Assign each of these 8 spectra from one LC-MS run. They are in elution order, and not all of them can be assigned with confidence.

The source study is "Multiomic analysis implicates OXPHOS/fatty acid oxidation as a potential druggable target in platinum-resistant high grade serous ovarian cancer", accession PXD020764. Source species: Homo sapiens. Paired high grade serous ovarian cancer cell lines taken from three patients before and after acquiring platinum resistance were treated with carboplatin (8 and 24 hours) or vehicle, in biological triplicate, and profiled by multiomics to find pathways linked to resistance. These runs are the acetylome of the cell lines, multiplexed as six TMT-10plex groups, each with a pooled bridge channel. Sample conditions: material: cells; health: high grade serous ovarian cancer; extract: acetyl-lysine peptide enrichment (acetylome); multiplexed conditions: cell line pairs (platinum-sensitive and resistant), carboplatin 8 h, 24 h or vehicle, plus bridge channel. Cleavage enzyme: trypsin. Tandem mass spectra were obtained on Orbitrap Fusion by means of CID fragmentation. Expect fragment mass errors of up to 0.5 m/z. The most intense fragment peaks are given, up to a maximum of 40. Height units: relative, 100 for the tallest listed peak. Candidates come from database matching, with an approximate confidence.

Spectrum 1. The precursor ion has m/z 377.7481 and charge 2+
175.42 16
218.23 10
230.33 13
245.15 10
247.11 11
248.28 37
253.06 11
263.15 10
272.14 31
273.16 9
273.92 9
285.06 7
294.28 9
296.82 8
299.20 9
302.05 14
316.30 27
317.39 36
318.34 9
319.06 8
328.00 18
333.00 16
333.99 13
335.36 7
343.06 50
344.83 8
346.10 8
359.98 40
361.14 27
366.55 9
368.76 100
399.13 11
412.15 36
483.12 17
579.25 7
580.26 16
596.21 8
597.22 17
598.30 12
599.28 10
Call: no confident match

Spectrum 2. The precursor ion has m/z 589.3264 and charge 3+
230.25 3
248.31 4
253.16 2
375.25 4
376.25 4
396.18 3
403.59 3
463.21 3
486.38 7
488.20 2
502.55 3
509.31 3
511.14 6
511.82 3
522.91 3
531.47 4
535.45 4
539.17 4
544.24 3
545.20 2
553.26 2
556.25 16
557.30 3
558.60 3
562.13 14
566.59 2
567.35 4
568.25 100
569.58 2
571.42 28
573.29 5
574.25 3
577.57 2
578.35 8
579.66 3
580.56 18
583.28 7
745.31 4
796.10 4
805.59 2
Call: no peptide assigned

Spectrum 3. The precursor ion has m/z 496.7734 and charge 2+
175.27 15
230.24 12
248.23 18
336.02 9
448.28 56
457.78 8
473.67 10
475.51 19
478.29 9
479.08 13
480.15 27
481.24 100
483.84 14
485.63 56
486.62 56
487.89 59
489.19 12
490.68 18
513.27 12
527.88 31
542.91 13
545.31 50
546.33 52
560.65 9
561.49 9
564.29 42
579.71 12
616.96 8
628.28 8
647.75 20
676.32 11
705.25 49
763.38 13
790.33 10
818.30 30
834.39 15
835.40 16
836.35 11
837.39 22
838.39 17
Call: no confident match

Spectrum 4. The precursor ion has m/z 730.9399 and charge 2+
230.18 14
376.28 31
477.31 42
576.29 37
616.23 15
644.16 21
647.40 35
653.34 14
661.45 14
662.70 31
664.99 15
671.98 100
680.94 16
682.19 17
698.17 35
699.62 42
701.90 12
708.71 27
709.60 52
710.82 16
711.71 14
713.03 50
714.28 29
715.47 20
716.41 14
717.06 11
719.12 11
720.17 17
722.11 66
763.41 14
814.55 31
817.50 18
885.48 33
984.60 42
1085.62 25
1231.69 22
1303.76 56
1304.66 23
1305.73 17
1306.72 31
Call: (+229.16)-GEDLAVK(+42.01)TK(+229.16) (prob. 70%)
Marked peaks:
230.18 14 ?
376.28 31 y1
477.31 42 y2
576.29 37 ?
616.23 15 ?
644.16 21 ?
647.40 35 y3
653.34 14 ?
661.45 14 ?
662.70 31 ?
664.99 15 ?
671.98 100 ?
680.94 16 ?
682.19 17 ?
698.17 35 ?
699.62 42 ?
701.90 12 ?
708.71 27 ?
709.60 52 ?
710.82 16 ?
711.71 14 ?
713.03 50 ?
714.28 29 ?
715.47 20 ?
716.41 14 ?
717.06 11 ?
719.12 11 ?
720.17 17 ?
722.11 66 precursor-H2O²⁺
763.41 14 ?
814.55 31 b6
817.50 18 y5
885.48 33 ?
984.60 42 b7
1085.62 25 b8
1231.69 22 ?
1303.76 56 ?
1304.66 23 ?
1305.73 17 ?
1306.72 31 ?

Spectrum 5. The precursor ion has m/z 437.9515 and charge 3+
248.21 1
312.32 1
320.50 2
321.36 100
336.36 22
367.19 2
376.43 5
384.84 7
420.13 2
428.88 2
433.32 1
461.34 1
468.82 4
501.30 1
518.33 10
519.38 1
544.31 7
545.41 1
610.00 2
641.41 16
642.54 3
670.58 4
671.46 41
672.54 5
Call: (+229.16)-LLSQPPAK(+229.16) (prob. 90%)
Marked peaks:
248.21 1 ?
312.32 1 ?
320.50 2 ?
321.36 100 y4²⁺
336.36 22 b4²⁺
367.19 2 ?
376.43 5 ?
384.84 7 b5²⁺
420.13 2 ?
428.88 2 ?
433.32 1 ?
461.34 1 ?
468.82 4 b7²⁺
501.30 1 ?
518.33 10 ?
519.38 1 ?
544.31 7 y3
545.41 1 y3+i
610.00 2 ?
641.41 16 y4
642.54 3 y4+i
670.58 4 ?
671.46 41 b4
672.54 5 b4+i

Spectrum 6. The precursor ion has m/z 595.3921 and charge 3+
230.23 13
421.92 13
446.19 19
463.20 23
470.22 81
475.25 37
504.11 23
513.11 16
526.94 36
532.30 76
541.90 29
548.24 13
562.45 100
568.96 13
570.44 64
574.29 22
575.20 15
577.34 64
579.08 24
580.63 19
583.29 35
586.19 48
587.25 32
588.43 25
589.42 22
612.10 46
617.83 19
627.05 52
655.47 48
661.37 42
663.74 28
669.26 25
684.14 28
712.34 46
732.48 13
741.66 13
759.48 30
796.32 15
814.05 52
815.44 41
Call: (+229.16)-K(+229.16)PPTK(+42.01)AVVSK(+229.16) (prob. 70%)
Marked peaks:
230.23 13 ?
421.92 13 ?
446.19 19 y2-NH3
463.20 23 y2
470.22 81 ?
475.25 37 ?
504.11 23 ?
513.11 16 ?
526.94 36 b5²⁺
532.30 76 ?
541.90 29 y8-H2O²⁺
548.24 13 ?
562.45 100 b6²⁺ or y3
568.96 13 ?
570.44 64 ?
574.29 22 ?
575.20 15 ?
577.34 64 ?
579.08 24 ?
580.63 19 ?
583.29 35 ?
586.19 48 ?
587.25 32 ?
588.43 25 ?
589.42 22 ?
612.10 46 b7²⁺
617.83 19 ?
627.05 52 ?
655.47 48 ?
661.37 42 y4
663.74 28 ?
669.26 25 ?
684.14 28 ?
712.34 46 ?
732.48 13 y5
741.66 13 ?
759.48 30 ?
796.32 15 ?
814.05 52 ?
815.44 41 ?

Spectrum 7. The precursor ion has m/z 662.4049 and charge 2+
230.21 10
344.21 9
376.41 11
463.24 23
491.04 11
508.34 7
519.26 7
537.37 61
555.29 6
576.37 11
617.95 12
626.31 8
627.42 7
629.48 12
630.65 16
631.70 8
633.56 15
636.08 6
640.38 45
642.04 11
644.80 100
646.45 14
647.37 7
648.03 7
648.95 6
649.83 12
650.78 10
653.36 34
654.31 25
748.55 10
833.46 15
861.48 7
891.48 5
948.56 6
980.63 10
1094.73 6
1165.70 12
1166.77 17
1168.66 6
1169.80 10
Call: (+229.16)-NFK(+42.01)SISK(+229.16) (prob. 65%)
Marked peaks:
230.21 10 ?
344.21 9 b1
376.41 11 y1
463.24 23 y2 or a2
491.04 11 y6²⁺ or b2
508.34 7 ?
519.26 7 ?
537.37 61 ?
555.29 6 ?
576.37 11 y3
617.95 12 ?
626.31 8 ?
627.42 7 ?
629.48 12 ?
630.65 16 ?
631.70 8 ?
633.56 15 a3
636.08 6 ?
640.38 45 ?
642.04 11 ?
644.80 100 ?
646.45 14 y4-NH3
647.37 7 y4-NH3+i
648.03 7 ?
648.95 6 ?
649.83 12 ?
650.78 10 ?
653.36 34 precursor-H2O²⁺
654.31 25 ?
748.55 10 b4
833.46 15 y5
861.48 7 b5
891.48 5 ?
948.56 6 b6
980.63 10 y6
1094.73 6 ?
1165.70 12 ?
1166.77 17 ?
1168.66 6 ?
1169.80 10 ?

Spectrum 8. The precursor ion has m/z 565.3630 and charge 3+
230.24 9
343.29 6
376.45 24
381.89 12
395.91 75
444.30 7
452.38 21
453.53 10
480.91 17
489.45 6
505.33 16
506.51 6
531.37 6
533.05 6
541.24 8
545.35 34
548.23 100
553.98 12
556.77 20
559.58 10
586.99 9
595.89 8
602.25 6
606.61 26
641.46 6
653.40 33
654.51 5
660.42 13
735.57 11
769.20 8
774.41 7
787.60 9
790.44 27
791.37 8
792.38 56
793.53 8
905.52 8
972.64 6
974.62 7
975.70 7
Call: unidentified